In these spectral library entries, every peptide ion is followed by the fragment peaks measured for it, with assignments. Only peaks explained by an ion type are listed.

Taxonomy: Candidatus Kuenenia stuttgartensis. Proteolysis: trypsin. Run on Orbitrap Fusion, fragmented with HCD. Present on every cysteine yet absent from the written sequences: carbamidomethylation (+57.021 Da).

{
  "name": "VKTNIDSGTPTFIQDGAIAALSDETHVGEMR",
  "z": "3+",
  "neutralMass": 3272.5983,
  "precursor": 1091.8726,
  "msms": [[228.17, 29, "b2"], [306.16, 30, "y2"], [492.23, 47, "y4"], [591.29, 28, "y5"], [671.38, 21, "b6"], [708.34, 20, "y13++"], [728.36, 24, "y6"], [829.41, 32, "y7"], [916.48, 44, "b9"], [958.45, 29, "y8"], [1073.47, 34, "y9"], [1086.21, 20, "prec-NH3+++"], [1160.51, 100, "y10"], [1179.58, 34, "y22++"], [1180.08, 60, "y22++ iso1"], [1273.59, 51, "y11"], [1344.63, 61, "y12"], [1374.73, 22, "b13"], [1415.66, 81, "y13"], [1528.74, 21, "y14"]]
}
Estimated probability: 99%

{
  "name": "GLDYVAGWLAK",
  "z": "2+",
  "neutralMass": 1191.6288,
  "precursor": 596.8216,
  "msms": [[129.10, 6, "y1-H2O"], [136.08, 25, "immonium Y"], [143.12, 88, "a2"], [147.11, 8, "y1"], [159.09, 13, "immonium W"], [171.11, 42, "b2"], [218.15, 22, "y2"], [244.11, 8, "int GW"], [251.10, 27, "int DY-CO"], [279.10, 16, "int DY"], [286.14, 55, "b3"], [315.15, 17, "int AGW"], [331.24, 22, "y3"], [357.19, 8, "int GWL"], [378.17, 6, "int DYV"], [421.21, 15, "a4"], [428.23, 14, "int AGWL"], [449.21, 10, "b4"], [517.32, 8, "y4"], [574.34, 38, "y5"], [645.38, 100, "y6"], [744.44, 64, "y7"], [907.51, 35, "y8"], [1022.54, 49, "y9"]]
}
Estimated probability: 99%

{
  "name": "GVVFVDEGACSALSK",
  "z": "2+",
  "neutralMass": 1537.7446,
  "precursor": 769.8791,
  "msms": [[120.08, 15, "immonium F"], [129.10, 24, "a2"], [157.10, 15, "b2"], [173.13, 33, "int LS-CO"], [201.12, 29, "int LS"], [219.15, 27, "int VF-CO"], [234.15, 13, "y2"], [247.15, 20, "int VF"], [256.17, 53, "b3"], [375.24, 14, "a4"], [403.24, 24, "b4"], [665.33, 15, "y6"], [736.37, 10, "y7"], [793.39, 42, "y8"], [922.43, 24, "y9"], [1037.46, 100, "y10"], [1136.53, 54, "y11"], [1283.60, 35, "y12"]]
}
Estimated probability: 99%

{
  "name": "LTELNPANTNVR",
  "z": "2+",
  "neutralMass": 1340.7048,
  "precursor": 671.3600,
  "msms": [[175.12, 4, "y1"], [187.15, 6, "a2"], [197.13, 15, "b2-H2O"], [215.14, 9, "b2"], [228.14, 3, "int LN"], [231.10, 5, "int TE"], [326.17, 19, "b3-H2O"], [339.17, 3, "int ELN-H2O"], [344.18, 13, "b3"], [357.18, 2, "int ELN"], [386.21, 7, "y7++"], [457.27, 3, "b4"], [458.23, 3, "int TELN"], [489.28, 3, "y4"], [571.31, 2, "b5"], [603.32, 6, "y5"], [674.36, 6, "y6"], [753.40, 3, "y7-H2O"], [754.38, 4, "y7-NH3"], [771.42, 100, "y7"], [868.43, 2, "y8-NH3"], [885.46, 41, "y8"], [998.54, 16, "y9"], [1127.59, 9, "y10"]]
}
Estimated probability: 99%

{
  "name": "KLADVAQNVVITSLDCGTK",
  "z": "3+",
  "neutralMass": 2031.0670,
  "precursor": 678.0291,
  "msms": [[129.10, 11, "y1-H2O"], [185.17, 10, "int VI-CO"], [187.15, 4, "int IT-CO"], [200.10, 5, "int AQ"], [213.16, 4, "int VI"], [215.14, 6, "int IT"], [243.11, 5, "int QN"], [299.68, 6, "b6++"], [305.18, 8, "y3"], [363.71, 6, "b7++"], [420.73, 25, "b8++"], [428.25, 7, "b4"], [465.21, 35, "y4"], [470.27, 20, "b9++"], [519.80, 5, "b10++"], [527.32, 21, "b5"], [580.24, 29, "y5"], [598.36, 21, "b6"], [693.33, 27, "y6"], [726.42, 31, "b7"], [762.35, 5, "y7-H2O"], [780.36, 54, "y7"], [823.43, 11, "b8-NH3"], [840.46, 79, "b8"], [863.40, 7, "y8-H2O"], [881.41, 100, "y8"], [922.50, 5, "b9-NH3"], [939.53, 58, "b9"], [976.48, 7, "y9-H2O"], [994.49, 90, "y9"], [1021.57, 5, "b10-NH3"], [1038.60, 37, "b10"], [1075.55, 4, "y10-H2O"], [1093.56, 56, "y10"]]
}
Estimated probability: 99%